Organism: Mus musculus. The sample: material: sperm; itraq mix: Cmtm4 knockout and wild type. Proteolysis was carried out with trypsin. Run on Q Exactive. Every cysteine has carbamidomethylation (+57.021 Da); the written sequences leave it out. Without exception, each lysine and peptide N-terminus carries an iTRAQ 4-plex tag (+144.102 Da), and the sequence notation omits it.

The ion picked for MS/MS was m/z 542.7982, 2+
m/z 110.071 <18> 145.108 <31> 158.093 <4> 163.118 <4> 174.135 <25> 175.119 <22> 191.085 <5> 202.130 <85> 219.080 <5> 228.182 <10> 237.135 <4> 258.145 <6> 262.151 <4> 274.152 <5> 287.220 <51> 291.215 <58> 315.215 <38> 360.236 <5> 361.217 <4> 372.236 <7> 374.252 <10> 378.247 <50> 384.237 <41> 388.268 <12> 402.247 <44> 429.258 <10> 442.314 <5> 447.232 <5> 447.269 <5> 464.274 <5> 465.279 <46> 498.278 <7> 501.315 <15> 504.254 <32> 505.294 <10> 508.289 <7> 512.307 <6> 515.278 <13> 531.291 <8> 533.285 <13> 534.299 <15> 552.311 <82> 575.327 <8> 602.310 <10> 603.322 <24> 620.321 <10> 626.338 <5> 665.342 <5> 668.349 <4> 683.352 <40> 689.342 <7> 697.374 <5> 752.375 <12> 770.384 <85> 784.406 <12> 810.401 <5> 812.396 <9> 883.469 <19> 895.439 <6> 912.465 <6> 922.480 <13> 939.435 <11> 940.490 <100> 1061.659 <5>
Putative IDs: {"GISMSSSK": "99%"}
Modifications: only the fixed ones; Precursor error: -1.8 ppm; Explained intensity: 67%; Species: Mus musculus
Peak labels: cleaved tag 145.108, a1 174.135, internal SM-CO 191.085, b1 202.130, internal SM 219.080, a2 287.220, y1 291.215, b2 315.215, y2-H2O 360.236, y2-NH3 361.217, a3 374.252, y2 378.247, b3-H2O 384.237, b3 402.247, y3-H2O 447.269, y3 465.279, a4 505.294, b4-H2O 515.278, b4 533.285, y4-H2O 534.299, y4 552.311, b5-H2O 602.310, b5 620.321, y5-H2O 665.342, y5 683.352, b6-H2O 689.342, y6-H2O 752.375, y6 770.384, y7 883.469